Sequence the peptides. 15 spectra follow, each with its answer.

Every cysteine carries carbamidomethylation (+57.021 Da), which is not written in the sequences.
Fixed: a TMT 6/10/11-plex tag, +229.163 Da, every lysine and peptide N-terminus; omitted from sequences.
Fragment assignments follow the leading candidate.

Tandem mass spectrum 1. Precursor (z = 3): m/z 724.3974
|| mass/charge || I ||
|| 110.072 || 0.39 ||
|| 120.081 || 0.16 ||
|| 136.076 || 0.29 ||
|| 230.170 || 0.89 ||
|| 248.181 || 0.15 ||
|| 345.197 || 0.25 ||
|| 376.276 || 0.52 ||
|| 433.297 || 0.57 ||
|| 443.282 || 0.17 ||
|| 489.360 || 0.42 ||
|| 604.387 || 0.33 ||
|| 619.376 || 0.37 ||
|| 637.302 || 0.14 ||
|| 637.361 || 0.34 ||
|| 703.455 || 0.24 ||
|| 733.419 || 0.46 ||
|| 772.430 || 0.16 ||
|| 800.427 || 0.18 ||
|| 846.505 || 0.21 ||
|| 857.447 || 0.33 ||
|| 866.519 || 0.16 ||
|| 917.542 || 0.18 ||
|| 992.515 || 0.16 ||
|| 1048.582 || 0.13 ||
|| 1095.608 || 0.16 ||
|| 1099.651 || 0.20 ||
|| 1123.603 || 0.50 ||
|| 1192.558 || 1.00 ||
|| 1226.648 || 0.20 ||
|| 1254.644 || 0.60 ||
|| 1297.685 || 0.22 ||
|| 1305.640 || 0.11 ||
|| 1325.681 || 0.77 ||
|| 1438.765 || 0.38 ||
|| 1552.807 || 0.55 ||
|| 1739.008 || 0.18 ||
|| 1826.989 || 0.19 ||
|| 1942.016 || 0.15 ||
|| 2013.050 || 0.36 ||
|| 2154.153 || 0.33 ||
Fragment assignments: y1 376.28, y2 433.30, y3 619.38, y4 733.42, y5 846.51, y6 917.54, y7 1048.58, y11 1826.99, b1 345.20, b3 637.30, b5 1123.60, b6 1254.64, b7 1325.68, b8 1438.77, b9 1552.81, a5 1095.61, a6 1226.65, a7 1297.69, imm. Y 136.08, tag ion 230.17
Proposed sequence: DYEKEMALNWGK [very high, 99%]
Order not shown by the fragments: Y2-E3, K4-E5

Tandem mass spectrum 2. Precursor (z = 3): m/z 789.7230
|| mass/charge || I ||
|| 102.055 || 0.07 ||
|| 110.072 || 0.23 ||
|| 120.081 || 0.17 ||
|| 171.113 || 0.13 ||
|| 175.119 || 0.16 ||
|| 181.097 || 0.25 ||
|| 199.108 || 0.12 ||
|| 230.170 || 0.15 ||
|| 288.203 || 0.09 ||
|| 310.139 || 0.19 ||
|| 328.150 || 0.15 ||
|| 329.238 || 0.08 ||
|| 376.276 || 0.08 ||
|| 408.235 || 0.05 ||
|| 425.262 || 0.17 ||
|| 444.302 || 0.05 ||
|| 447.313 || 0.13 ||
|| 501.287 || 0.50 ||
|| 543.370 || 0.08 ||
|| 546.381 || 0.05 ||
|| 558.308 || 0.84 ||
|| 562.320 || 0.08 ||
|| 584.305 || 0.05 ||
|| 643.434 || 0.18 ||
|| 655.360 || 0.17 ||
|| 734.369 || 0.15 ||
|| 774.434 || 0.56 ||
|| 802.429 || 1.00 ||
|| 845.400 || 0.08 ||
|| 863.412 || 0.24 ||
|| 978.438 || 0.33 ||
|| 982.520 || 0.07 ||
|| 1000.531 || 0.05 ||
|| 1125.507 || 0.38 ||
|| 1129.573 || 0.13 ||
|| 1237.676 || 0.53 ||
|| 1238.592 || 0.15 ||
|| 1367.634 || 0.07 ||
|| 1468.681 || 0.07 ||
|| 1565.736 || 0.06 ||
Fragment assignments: y1 175.12, y2 288.20, y3 425.26, y4 562.32, y6 734.37, y7 863.41, y8 978.44, y9 1125.51, y10 1238.59, y11 1367.63, y12 1468.68, y13 1565.74, b1 329.24, b3 501.29, b4 558.31, b5 655.36, b6 802.43, b8 1000.53, b9 1129.57, y3-NH3 408.24, y7-H2O 845.40, b8-H2O 982.52, a6 774.43, int(PT-CO) 171.11, int(PT-H2O) 181.10, int(PT) 199.11, int(PTE-H2O) 310.14, int(PTE) 328.15, imm. E 102.06, imm. H 110.07, imm. F 120.08, tag ion 230.17
Proposed sequence: VGDGPFPTELFDEDGHHIR [very high, 99%]
Order not shown by the fragments: G2-D3, D14-G15

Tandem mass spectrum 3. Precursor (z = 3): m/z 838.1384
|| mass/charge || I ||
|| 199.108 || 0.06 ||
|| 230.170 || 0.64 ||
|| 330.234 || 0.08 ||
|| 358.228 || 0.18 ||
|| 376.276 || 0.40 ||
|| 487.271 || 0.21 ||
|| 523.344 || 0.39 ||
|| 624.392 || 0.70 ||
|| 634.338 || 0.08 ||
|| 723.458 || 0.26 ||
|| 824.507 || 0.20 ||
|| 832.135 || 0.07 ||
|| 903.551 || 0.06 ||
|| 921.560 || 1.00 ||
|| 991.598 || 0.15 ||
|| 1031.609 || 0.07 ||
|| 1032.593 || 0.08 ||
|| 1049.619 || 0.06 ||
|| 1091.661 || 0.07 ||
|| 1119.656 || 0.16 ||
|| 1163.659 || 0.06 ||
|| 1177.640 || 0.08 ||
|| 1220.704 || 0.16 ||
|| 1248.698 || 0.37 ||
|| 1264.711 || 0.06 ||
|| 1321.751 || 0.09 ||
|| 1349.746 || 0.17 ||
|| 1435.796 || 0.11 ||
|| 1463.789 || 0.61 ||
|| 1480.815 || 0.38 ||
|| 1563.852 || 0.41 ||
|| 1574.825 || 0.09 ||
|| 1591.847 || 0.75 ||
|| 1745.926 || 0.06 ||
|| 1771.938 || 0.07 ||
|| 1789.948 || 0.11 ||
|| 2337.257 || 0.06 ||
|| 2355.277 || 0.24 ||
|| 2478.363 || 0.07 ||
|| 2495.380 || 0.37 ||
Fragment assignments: y1 376.28, y2 523.34, y3 624.39, y4 723.46, y5 824.51, y6 921.56, y7 1049.62, y8 1163.66, y9 1264.71, b1 358.23, b2 487.27, b3 634.34, b4 991.60, b5 1119.66, b6 1248.70, b7 1349.75, b8 1463.79, b9 1591.85, b11 1789.95, y6-H2O 903.55, y7-H2O 1031.61, y7-NH3 1032.59, b9-NH3 1574.83, b11-H2O 1771.94, a1 330.23, a5 1091.66, a6 1220.70, a7 1321.75, a8 1435.80, a9 1563.85, precursor-H2O³⁺ 832.14, int(PT) 199.11, tag ion 230.17
Proposed sequence: QEFKQETNQPTVTFK [very high, 99%]
Order not shown by the fragments: none

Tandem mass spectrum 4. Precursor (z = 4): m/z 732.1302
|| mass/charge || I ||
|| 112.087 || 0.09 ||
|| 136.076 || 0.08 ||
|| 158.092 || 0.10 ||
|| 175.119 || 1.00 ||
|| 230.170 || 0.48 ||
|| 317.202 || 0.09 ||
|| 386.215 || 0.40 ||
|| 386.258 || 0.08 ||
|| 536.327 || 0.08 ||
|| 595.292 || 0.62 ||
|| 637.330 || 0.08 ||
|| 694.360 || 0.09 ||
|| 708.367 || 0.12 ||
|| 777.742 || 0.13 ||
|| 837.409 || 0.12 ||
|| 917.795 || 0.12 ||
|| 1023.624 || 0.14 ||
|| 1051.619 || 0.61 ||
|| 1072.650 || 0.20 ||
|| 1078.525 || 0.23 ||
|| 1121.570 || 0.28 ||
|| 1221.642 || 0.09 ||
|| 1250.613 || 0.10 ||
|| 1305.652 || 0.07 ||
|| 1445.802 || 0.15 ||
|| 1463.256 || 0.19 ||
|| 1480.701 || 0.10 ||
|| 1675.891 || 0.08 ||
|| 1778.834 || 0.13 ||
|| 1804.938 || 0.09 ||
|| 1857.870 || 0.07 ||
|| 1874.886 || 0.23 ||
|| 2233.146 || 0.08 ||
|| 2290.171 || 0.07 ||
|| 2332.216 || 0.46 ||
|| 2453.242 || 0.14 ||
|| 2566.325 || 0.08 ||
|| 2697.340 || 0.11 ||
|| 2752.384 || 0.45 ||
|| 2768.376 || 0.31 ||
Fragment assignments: y1 175.12, y5 637.33, y6 708.37, y7 837.41, y9 1121.57, y10 1250.61, y12 1480.70, y16 1874.89, y18³⁺ 777.74, b1 317.20, b3 595.29, b4 694.36, b5 1051.62, b9 1445.80, b11 1675.89, b12 1804.94, b20³⁺ 917.80, y1-NH3 158.09, y16-NH3 1857.87, a5 1023.62, precursor²⁺ 1463.26, imm. R-NH3 112.09, imm. Y 136.08, tag ion 230.17
Proposed sequence: SYDVKPPAETEEQREAYLADR [very high, 99%]
Order not shown by the fragments: Y2-D3, P6-E9, T10-E11, Q13-R14, Y17-D20

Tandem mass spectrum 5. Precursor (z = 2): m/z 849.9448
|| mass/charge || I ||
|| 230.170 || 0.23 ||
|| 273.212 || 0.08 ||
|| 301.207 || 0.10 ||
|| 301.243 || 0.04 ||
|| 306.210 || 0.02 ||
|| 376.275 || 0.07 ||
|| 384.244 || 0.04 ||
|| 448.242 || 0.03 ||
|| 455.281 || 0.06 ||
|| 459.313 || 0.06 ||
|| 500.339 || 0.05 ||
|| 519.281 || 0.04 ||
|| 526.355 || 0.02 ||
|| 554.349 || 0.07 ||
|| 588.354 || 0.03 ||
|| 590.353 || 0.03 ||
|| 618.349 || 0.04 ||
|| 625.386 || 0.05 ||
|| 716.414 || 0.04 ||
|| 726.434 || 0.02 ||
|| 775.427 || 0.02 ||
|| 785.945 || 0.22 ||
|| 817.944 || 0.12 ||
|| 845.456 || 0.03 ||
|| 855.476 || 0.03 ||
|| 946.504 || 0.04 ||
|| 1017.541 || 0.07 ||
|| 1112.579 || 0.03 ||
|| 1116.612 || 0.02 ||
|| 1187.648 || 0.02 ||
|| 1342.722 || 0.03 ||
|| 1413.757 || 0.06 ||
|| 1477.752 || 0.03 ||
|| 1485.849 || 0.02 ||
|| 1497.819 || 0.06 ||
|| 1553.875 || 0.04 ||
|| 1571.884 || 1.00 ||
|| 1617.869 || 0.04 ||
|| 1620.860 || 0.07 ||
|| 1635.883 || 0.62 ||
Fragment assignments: y1 376.28, b1 301.21, b2 448.24, b3 519.28, b4 618.35, y2-CH4SO 459.31, y3-CH4SO 588.35, y4-CH4SO 716.41, y5-CH4SO 845.46, y6-CH4SO 946.50, y7-CH4SO 1017.54, y8-CH4SO 1116.61, y9-CH4SO 1187.65, b2-CH4SO 384.24, b3-CH4SO 455.28, b4-CH4SO 554.35, b5-CH4SO 625.39, b6-CH4SO 726.43, b7-CH4SO 855.48, b9-CH4SO 1112.58, a1 273.21, a4 590.35, precursor-CH4SO²⁺ 817.94, tag ion 230.17
Proposed sequence: AM(+15.99)AVATEQEM(+15.99)K [high, 90%]
Order not shown by the fragments: A5-M10

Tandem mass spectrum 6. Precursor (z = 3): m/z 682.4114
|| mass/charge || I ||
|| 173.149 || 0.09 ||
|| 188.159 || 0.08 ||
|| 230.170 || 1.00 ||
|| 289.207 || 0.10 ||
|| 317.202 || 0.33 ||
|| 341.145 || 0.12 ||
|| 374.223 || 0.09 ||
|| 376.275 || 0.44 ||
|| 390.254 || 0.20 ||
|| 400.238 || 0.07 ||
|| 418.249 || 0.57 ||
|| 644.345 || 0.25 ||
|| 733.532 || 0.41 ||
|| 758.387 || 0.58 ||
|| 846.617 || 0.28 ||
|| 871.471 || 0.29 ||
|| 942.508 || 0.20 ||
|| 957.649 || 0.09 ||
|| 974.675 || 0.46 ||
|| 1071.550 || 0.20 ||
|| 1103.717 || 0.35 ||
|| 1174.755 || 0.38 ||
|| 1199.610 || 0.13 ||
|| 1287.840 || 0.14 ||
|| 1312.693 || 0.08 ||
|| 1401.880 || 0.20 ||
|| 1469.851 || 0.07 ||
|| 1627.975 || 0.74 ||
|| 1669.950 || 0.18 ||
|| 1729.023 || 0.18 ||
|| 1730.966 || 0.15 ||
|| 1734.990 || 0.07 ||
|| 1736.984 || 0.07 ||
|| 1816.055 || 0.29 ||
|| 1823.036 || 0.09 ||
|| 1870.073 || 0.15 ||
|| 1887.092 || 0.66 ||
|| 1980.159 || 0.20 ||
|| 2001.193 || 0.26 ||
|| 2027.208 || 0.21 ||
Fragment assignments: y1 376.28, y2 733.53, y3 846.62, y4 974.68, y5 1103.72, y6 1174.76, y7 1287.84, y8 1401.88, y10 1627.98, y11 1729.02, b1 317.20, b2 418.25, b4 644.35, b5 758.39, b6 871.47, b7 942.51, b8 1071.55, b9 1199.61, b10 1312.69, b11 1669.95, y4-NH3 957.65, b2-H2O 400.24, a1 289.21, a2 390.25, int(PEN) 341.15, tag ion 230.17
Proposed sequence: STPENLAEQIKK [very high, 99%]
Order not shown by the fragments: P3-E4

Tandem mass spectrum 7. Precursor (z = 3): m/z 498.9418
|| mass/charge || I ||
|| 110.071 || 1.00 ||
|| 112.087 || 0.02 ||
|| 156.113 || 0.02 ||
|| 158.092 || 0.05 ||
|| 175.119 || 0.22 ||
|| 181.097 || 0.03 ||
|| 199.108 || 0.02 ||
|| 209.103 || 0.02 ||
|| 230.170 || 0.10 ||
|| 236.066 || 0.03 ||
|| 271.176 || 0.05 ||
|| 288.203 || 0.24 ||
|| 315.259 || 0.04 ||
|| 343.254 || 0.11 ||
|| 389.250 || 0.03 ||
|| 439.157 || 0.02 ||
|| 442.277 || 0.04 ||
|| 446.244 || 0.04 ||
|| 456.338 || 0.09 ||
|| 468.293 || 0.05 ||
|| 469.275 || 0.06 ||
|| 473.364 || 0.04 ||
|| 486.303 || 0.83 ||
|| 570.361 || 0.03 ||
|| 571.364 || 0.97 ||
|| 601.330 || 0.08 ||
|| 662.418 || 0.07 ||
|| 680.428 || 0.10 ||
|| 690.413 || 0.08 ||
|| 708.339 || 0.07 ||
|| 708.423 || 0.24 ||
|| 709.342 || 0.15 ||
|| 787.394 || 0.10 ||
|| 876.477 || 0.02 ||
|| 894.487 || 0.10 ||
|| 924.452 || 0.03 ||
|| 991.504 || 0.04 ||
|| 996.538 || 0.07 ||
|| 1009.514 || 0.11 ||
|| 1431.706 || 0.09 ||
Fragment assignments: y1 175.12, y2 288.20, y3 389.25, y4 486.30, y5 601.33, y7 787.39, y8 924.45, b1 343.25, b2 456.34, b3 571.36, b4 708.42, b6 894.49, b7 1009.51, y1-NH3 158.09, y2-NH3 271.18, y4-H2O 468.29, y4-NH3 469.28, b4-H2O 690.41, b6-H2O 876.48, b7-H2O 991.50, a1 315.26, a4 680.43, int(PT-H2O) 181.10, int(PT) 199.11, int(HA) 209.10, int(DHAD) 439.16, imm. H 110.07, imm. R-NH3 112.09, tag ion 230.17
Proposed sequence: ILDHADDPTLR [very high, 99%]
Order not shown by the fragments: A5-D6

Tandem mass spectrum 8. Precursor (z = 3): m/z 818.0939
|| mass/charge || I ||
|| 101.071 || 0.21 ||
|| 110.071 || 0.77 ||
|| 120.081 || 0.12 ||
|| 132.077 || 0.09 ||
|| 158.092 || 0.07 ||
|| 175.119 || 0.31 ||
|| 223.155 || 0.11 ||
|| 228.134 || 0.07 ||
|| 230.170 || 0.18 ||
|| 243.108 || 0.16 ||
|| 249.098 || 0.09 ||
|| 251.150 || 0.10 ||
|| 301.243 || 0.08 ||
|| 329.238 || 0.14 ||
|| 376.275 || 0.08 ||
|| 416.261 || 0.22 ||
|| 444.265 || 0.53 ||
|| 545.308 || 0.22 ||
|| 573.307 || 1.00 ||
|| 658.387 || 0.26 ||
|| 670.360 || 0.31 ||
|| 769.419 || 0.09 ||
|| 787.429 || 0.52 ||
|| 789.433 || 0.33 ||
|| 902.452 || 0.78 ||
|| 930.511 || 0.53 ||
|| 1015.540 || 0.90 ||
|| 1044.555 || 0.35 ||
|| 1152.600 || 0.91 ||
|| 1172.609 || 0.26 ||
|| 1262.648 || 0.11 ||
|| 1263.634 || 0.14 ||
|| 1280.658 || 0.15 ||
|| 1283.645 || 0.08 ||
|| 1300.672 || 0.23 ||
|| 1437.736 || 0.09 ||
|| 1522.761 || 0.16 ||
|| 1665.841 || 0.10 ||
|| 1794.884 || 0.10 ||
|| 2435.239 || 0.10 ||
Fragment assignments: y1 175.12, y3 416.26, y4 545.31, y5 658.39, y6 787.43, y7 902.45, y8 1015.54, y9 1152.60, y10 1280.66, y12 1522.76, b1 329.24, b2 444.27, b3 573.31, b4 670.36, b6 930.51, b7 1044.56, b8 1172.61, b9 1300.67, b10 1437.74, b12 1665.84, b13 1794.88, y1-NH3 158.09, y6-H2O 769.42, y10-H2O 1262.65, y10-NH3 1263.63, b9-NH3 1283.65, a1 301.24, int(HL-CO) 223.16, int(IN) 228.13, int(NQ) 243.11, int(HL) 251.15, imm. Q 101.07, imm. H 110.07, imm. F 120.08, tag ion 230.17
Proposed sequence: VDEPFINQQHLDELEQLR [very high, 99%]
Order not shown by the fragments: F5-I6, Q16-L17

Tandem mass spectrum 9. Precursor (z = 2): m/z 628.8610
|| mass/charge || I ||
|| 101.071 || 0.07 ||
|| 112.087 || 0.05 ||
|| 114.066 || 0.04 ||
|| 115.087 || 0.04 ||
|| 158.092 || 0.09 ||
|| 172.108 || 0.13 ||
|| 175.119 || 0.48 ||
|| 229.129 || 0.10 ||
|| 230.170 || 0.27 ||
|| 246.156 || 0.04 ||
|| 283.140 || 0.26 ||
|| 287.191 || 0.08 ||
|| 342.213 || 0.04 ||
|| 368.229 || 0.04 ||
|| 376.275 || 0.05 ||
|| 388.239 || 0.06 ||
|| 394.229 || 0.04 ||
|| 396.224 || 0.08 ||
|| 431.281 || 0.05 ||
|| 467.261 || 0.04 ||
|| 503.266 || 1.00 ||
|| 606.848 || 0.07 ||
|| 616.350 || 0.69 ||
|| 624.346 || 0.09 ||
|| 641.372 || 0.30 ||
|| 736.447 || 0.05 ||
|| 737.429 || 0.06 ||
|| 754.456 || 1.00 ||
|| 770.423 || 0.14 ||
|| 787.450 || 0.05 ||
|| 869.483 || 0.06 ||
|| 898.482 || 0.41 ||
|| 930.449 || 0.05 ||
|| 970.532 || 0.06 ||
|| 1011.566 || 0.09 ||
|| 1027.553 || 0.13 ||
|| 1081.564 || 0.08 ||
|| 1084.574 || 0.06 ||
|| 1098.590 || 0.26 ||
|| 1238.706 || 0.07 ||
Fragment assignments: y1 175.12, y2 246.16, y6 641.37, y7 754.46, y8 869.48, y9 970.53, b1 287.19, b2 388.24, b3 503.27, b4 616.35, b6 770.42, b7 898.48, b8 1011.57, y1-NH3 158.09, y2-NH3 229.13, y3-NH3 342.21, y6-NH3 624.35, y7-NH3 737.43, int(PGQ) 283.14, int(LPGQ) 396.22, int(PGQIA) 467.26, imm. Q 101.07, imm. R-NH3 112.09, tag ion 230.17
Proposed sequence: GTDLPGQIAR [very high, 99%]
Order not shown by the fragments: P5-G6

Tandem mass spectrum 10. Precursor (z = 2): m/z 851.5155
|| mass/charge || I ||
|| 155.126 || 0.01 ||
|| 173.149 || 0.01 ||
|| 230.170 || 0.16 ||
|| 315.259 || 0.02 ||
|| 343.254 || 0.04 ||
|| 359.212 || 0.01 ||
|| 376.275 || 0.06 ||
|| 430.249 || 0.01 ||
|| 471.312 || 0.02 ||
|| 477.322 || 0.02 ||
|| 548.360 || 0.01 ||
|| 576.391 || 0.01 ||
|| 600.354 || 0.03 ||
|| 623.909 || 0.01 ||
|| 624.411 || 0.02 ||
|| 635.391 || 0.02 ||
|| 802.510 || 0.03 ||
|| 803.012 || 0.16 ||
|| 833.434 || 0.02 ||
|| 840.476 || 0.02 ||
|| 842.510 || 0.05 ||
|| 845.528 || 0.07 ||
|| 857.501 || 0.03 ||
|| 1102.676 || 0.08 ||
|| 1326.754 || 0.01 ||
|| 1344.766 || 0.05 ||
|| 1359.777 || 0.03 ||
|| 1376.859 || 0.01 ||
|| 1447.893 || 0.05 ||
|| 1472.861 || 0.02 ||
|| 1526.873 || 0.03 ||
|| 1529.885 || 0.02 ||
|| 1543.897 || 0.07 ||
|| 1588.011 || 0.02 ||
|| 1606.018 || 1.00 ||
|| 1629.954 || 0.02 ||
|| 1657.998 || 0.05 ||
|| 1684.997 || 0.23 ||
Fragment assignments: y1 376.28, y2 477.32, y3 548.36, y4 635.39, y6 845.53, y8 1102.68, y10 1359.78, b1 343.25, b2 471.31, b3 600.35, b5 857.50, b10 1326.75, b5-NH3 840.48, a1 315.26, precursor-H2O²⁺ 842.51, tag ion 230.17
Proposed sequence: IQETRPLSATK [very high, 99%]
Order not shown by the fragments: T4-R5, P6-L7

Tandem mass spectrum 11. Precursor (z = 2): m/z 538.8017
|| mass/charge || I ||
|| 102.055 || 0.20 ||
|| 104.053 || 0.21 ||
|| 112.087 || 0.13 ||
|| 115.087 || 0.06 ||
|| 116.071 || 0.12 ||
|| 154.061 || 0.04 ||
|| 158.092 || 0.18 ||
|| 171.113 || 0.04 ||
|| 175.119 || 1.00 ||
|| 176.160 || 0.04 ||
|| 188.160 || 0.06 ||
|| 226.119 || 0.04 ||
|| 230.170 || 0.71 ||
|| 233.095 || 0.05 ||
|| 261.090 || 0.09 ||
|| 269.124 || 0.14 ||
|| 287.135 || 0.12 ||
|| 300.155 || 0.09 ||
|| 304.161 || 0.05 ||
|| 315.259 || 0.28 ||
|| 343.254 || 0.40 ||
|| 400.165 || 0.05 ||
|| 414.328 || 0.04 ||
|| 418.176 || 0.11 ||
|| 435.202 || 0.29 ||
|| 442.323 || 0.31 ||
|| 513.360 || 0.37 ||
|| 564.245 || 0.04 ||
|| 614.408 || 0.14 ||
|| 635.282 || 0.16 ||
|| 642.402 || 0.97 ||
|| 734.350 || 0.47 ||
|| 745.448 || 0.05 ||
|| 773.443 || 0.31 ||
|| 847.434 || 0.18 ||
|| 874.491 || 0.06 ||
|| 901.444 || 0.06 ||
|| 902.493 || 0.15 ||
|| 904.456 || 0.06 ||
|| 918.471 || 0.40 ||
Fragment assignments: y1 175.12, y2 304.16, y3 435.20, y4 564.25, y5 635.28, y6 734.35, b1 343.25, b2 442.32, b3 513.36, b4 642.40, b5 773.44, b6 902.49, y1-NH3 158.09, y2-NH3 287.14, y3-NH3 418.18, a1 315.26, a2 414.33, a4 614.41, a5 745.45, a6 874.49, int(VA) 171.11, int(EM-CO) 233.10, int(EM) 261.09, int(VAE) 300.16, imm. E 102.06, imm. M 104.05, imm. R-NH3 112.09, tag ion 230.17
Proposed sequence: IVAEMER [very high, 99%]
Order not shown by the fragments: none

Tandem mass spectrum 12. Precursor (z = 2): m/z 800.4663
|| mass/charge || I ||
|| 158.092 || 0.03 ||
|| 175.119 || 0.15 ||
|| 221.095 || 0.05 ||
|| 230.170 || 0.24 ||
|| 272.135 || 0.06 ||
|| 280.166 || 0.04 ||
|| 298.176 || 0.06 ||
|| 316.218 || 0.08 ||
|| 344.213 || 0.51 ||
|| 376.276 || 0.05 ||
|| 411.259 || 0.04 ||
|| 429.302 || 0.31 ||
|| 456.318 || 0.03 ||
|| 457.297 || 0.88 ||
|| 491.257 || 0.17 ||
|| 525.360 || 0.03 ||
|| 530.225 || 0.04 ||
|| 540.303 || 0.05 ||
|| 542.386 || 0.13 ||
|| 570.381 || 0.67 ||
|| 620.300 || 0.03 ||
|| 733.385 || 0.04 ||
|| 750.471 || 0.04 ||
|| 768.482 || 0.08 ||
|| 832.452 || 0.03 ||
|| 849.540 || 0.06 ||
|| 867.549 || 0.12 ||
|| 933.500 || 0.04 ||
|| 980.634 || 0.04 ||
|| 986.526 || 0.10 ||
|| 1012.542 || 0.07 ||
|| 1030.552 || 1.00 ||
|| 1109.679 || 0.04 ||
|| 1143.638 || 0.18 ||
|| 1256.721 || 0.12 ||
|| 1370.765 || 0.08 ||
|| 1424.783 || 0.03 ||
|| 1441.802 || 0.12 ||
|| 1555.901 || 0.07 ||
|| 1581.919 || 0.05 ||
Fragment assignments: y1 175.12, y4 491.26, y5 620.30, y6 733.39, y7 832.45, y8 933.50, y9 1030.55, y10 1143.64, y11 1256.72, b1 344.21, b2 457.30, b3 570.38, b5 768.48, b6 867.55, b7 980.63, b8 1109.68, y1-NH3 158.09, y2-NH3 272.14, y9-H2O 1012.54, b5-H2O 750.47, b6-H2O 849.54, a1 316.22, a2 429.30, a3 542.39, int(PTV-H2O) 280.17, int(PTV) 298.18, int(IPTV) 411.26, int(PTVIE) 540.30, tag ion 230.17
Proposed sequence: NLIPTVIETTNR [very high, 99%]
Order not shown by the fragments: T9-N11

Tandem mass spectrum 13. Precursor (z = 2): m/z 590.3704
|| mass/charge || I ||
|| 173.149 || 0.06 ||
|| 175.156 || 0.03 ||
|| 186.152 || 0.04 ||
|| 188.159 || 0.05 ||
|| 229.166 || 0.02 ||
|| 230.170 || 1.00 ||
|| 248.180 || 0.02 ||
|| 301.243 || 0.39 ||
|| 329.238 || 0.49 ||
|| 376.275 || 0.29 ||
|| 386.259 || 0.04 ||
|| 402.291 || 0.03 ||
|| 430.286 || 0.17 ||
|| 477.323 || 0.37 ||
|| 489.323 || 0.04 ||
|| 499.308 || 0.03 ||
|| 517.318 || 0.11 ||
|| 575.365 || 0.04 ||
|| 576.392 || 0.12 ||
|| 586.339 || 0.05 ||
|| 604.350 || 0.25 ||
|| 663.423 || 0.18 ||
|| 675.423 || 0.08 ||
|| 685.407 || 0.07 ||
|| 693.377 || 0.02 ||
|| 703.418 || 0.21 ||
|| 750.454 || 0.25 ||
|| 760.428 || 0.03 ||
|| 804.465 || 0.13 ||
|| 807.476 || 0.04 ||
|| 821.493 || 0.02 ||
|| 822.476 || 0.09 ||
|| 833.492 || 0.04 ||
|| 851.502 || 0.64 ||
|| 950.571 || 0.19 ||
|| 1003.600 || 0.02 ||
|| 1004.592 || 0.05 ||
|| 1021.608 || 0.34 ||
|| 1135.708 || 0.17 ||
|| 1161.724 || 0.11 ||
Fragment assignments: y1 376.28, y2 477.32, y3 576.39, y4 663.42, y5 750.45, y6 851.50, b1 329.24, b2 430.29, b3 517.32, b4 604.35, b5 703.42, b6 804.47, y6-H2O 833.49, b3-H2O 499.31, b4-H2O 586.34, b5-H2O 685.41, a1 301.24, a2 402.29, a3 489.32, a5 675.42, tag ion 230.17
Proposed sequence: VTSSVTK [very high, 99%]
Order not shown by the fragments: none

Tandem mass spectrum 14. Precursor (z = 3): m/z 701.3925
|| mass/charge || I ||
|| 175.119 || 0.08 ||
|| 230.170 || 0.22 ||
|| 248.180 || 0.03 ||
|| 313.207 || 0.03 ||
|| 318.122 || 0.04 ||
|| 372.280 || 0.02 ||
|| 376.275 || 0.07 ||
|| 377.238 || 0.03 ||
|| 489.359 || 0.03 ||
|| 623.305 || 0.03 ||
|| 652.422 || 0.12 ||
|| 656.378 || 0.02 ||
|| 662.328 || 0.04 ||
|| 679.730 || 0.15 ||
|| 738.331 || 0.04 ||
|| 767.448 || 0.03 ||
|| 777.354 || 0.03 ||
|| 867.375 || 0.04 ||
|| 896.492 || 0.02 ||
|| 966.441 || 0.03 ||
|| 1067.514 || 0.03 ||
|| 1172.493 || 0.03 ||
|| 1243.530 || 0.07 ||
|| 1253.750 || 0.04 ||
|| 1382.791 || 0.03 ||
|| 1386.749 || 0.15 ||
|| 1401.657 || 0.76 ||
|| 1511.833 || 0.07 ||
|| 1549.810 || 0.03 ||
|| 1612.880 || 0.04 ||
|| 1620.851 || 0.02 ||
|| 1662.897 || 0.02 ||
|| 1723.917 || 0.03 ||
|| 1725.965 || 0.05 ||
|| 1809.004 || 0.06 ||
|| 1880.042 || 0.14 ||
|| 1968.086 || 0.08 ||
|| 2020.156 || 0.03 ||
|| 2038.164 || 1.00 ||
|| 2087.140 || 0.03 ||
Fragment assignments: y1 376.28, y2 489.36, y3 652.42, y4 767.45, y5 896.49, y6 1253.75, y7 1382.79, y8 1511.83, y9 1612.88, y10 1725.97, b4-CH4SO 656.38, b8-CH4SO 1386.75, b9-CH4SO 1549.81, b10-CH4SO 1662.90, tag ion 230.17
Proposed sequence: M(+15.99)LTEEKEDYLK [high, 90%]
Order not shown by the fragments: none

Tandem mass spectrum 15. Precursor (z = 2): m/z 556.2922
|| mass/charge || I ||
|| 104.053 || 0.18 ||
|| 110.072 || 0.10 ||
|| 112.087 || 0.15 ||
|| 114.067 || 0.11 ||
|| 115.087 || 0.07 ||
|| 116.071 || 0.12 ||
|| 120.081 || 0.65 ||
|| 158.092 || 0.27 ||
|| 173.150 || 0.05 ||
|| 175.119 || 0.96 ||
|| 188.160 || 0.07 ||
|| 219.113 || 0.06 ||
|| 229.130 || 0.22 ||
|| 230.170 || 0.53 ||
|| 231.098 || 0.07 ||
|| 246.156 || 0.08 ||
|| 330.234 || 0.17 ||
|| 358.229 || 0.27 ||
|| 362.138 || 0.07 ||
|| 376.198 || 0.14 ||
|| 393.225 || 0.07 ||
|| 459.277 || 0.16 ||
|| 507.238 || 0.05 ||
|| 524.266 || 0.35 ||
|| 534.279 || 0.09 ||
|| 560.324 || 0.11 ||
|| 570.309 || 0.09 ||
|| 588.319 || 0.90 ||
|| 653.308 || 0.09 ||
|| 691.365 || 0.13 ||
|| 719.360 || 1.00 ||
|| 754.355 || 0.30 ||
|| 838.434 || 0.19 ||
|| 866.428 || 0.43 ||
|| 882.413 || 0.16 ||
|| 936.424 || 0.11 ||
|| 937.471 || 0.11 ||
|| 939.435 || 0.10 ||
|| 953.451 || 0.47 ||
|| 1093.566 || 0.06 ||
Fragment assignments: y1 175.12, y2 246.16, y3 393.23, y4 524.27, y5 653.31, y6 754.36, b1 358.23, b2 459.28, b3 588.32, b4 719.36, b5 866.43, b6 937.47, y1-NH3 158.09, y2-NH3 229.13, y3-NH3 376.20, y4-NH3 507.24, b3-H2O 570.31, a1 330.23, a3 560.32, a4 691.37, a5 838.43, int(FA) 219.11, int(TE) 231.10, int(TEM) 362.14, imm. M 104.05, imm. R-NH3 112.09, imm. F 120.08, tag ion 230.17
Proposed sequence: QTEMFAR [very high, 99%]
Order not shown by the fragments: none

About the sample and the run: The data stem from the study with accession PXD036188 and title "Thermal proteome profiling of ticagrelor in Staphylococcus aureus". The sample analysed here came from Staphylococcus aureus. Cells or lysate treated with ticagrelor doses, heated across a temperature range; soluble protein collected, processed by modified SP3, trypsin-digested, TMT-labelled, analysed by shotgun LC-MS/MS on a Q Exactive Orbitrap. Protein digestion was performed with trypsin. Spectra from Q Exactive.